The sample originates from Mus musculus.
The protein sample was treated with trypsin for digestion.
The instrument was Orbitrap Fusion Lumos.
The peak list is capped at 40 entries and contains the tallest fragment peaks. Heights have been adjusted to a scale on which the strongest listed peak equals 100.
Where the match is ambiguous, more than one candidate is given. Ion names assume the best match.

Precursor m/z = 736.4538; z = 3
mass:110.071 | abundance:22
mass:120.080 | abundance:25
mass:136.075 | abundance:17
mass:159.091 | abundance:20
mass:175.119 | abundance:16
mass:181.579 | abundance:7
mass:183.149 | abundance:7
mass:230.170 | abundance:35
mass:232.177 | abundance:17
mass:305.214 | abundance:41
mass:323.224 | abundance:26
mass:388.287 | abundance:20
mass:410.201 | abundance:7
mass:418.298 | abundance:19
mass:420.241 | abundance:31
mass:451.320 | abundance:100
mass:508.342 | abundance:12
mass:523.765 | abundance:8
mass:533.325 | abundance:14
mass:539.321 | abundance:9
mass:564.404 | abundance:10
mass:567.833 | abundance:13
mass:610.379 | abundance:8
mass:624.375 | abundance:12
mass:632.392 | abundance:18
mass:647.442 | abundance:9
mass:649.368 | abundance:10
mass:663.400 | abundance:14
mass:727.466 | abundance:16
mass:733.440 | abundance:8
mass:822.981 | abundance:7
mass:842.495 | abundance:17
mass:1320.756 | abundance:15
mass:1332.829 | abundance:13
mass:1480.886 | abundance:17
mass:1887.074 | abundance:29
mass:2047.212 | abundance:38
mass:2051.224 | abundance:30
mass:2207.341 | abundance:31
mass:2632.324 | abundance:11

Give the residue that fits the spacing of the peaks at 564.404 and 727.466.
Gap of 163.062 observed, consistent with residue mass 163.063 for tyrosine (Y).

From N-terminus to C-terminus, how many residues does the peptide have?
11 amino acid residues.

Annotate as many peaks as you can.
451.32 -> y1 | 564.40 -> y2 | 727.47 -> y3 | 842.50 -> y4 | 420.24 -> b1 | 533.33 -> b2 | 632.39 -> b3 | 733.44 -> b4 | 1480.89 -> b8 | 2207.34 -> parent | 136.08 -> imm(Y) | 305.21 -> whole tag

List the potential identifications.
[TMTpro]-DLVTSLK[TMTpro]DYIK[TMTpro]
Certainty: very high

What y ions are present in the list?
y1, y2, y3 and y4.

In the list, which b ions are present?
b1, b2, b3, b4 and b8.